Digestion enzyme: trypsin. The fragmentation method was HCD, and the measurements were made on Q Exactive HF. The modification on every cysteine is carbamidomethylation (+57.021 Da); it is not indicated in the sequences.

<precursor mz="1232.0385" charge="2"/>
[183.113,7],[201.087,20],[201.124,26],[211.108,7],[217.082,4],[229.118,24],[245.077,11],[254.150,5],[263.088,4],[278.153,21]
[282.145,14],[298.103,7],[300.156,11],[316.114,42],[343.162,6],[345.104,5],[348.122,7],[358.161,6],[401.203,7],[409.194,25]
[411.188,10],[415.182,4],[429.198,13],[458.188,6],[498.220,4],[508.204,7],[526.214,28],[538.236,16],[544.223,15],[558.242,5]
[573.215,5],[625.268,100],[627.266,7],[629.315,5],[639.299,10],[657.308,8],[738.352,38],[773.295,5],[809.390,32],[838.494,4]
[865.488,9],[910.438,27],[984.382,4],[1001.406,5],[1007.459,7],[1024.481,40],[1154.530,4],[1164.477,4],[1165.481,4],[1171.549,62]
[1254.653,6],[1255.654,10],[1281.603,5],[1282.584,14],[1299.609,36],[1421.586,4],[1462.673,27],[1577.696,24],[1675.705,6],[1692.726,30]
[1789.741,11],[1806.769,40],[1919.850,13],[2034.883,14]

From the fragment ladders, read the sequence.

The precursor at m/z 1232.0385, charge 2+, has a neutral mass of 2462.062 Da.

The y series is read from the C-terminus and starts from water plus a proton (19.018):
y2 278.153: +259.135 = a gap, perhaps K + M
y3 409.194: +131.041 = M
y4 538.236: +129.042 = E
y5 625.268: +87.032 = S
y6 738.352: +113.084 = L/I
y7 809.390: +71.038 = A
y8 910.438: +101.048 = T
y9 1024.481: +114.043 = N
y10 1171.549: +147.068 = F
y11 1299.609: +128.060 = Q
y12 1462.673: +163.064 = Y
y13 1577.696: +115.023 = D
y14 1692.726: +115.030 = D
y15 1806.769: +114.043 = N
y16 1919.850: +113.081 = L/I
y17 2034.883: +115.033 = D
Last y ion to whole peptide (MH+): 428.19 = residues not identified by this step

Series: b; read from: N-terminus; start: a proton (1.007):
b2 229.118: +228.111 = a gap, perhaps D + L/I, or E + V, or M + P
b3 300.156: +71.038 = A
b4 429.198: +129.042 = E
b5 544.223: +115.025 = D
b6 657.308: +113.085 = L/I
b ion 1001.406: +344.098 = residues not identified by this step
b ion 1164.477: +163.071 = Y

What the steps support is [228.111 Da]AEDLNDDYQFNTALSEM[259.135 Da]; they leave the rest open. Any L could be I.

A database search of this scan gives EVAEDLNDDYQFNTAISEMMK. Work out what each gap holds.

The gap of 228.111 is EV, calculated 228.111.
The gap of 259.135 is MK, calculated 259.135.
The peptide's calculated mass is 2462.062 Da.

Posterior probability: 99%
What each peak is:
  201.087 AE internal
  201.124 a2
  211.108 b2-H2O
  217.082 SE internal
  229.118 b2
  245.077 ED internal
  263.088 MM internal
  278.153 y2
  282.145 b3-H2O
  298.103 AED-H2O internal
  300.156 b3
  316.114 AED internal
  343.162 DLN internal
  345.104 NDD internal
  348.122 SEM internal
  358.161 EDL internal
  401.203 a4
  409.194 y3
  411.188 b4-H2O
  415.182 VAED internal
  429.198 b4
  458.188 DLND internal
  526.214 b5-H2O
  538.236 y4
  544.223 b5
  625.268 y5
  629.315 a6
  639.299 b6-H2O
  657.308 b6
  738.352 y6
  809.390 y7
  910.438 y8
  984.382 b9-NH3
  1001.406 b9
  1007.459 y9-NH3
  1024.481 y9
  1154.530 y10-NH3
  1164.477 b10
  1165.481 b10 13C
  1171.549 y10
  1281.603 y11-H2O
  1282.584 y11-NH3
  1299.609 y11
  1421.586 b12-H2O
  1462.673 y12
  1577.696 y13
  1675.705 y14-NH3
  1692.726 y14
  1789.741 y15-NH3
  1806.769 y15
  1919.850 y16
  2034.883 y17